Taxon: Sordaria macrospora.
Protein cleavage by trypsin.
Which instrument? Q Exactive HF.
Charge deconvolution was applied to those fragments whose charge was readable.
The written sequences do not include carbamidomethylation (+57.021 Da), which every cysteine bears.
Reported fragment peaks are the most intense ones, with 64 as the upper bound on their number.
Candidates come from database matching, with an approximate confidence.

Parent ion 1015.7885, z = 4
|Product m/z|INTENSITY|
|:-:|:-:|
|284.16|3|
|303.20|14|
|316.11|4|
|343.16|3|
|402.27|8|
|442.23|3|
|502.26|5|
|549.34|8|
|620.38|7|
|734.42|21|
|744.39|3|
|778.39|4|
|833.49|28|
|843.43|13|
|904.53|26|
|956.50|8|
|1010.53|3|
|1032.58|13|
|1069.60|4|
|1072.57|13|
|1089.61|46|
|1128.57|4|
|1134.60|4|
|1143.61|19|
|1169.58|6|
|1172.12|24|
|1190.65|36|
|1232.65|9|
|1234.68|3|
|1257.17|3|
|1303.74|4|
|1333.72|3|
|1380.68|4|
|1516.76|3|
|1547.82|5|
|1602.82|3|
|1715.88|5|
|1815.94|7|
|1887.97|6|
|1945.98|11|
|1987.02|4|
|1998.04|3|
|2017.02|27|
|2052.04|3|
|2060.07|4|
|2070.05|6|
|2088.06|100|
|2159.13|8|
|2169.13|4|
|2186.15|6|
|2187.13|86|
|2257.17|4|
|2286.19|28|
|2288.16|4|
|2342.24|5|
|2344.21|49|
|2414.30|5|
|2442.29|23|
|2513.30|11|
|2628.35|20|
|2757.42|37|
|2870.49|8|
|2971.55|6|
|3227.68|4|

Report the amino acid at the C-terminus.
Lysine [K].

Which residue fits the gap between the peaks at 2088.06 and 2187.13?
The step is 99.07; valine (V) has residue mass 99.07 and matches it.

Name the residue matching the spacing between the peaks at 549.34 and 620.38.
The difference is 71.04, which corresponds to alanine (A), residue mass 71.04.

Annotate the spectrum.
ion	m/z
y3	303.20
y4	402.27
y5	549.34
y6	620.38
y7	734.42
y8	833.49
y9	904.53
y10	1032.58
y11	1089.61
y12	1190.65
y13	1303.74
y15	1547.82
b5	502.26
b7	744.39
b15	1602.82
b16	1715.88
b18	1945.98
b19	2017.02
b20	2088.06
b21	2187.13
b22	2286.19
b22++	1143.61
b23++	1172.12
b24	2442.29
b25	2513.30
b25++	1257.17
b26	2628.35
b27	2757.42
b28	2870.49
b29	2971.55
b32	3227.68
y11-NH3	1072.57
b3-H2O	284.16
b20-H2O	2070.05
b21-H2O	2169.13
b22-H2O++	1134.60
a20	2060.07
a21	2159.13
a24	2414.30
internal ADE	316.11
internal GVAD	343.16

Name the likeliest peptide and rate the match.
LSTAEIEAALIEHHSITEAAVVGVADELTGQAVNAFVGVK
ID confidence: 99%

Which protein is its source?
Acetyl-coenzyme A synthetase (SMACR_04207, A0A8S8ZCQ0), residues 544 to 583.

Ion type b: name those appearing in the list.
b5, b7, b15, b16, b18, b19, b20, b21, b22, b23, b24, b25, b26, b27, b28, b29 and b32.

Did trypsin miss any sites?
Count: 0.

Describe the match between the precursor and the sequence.
Compared with the calculated m/z (1015.7864), the error amounts to +2.1 ppm.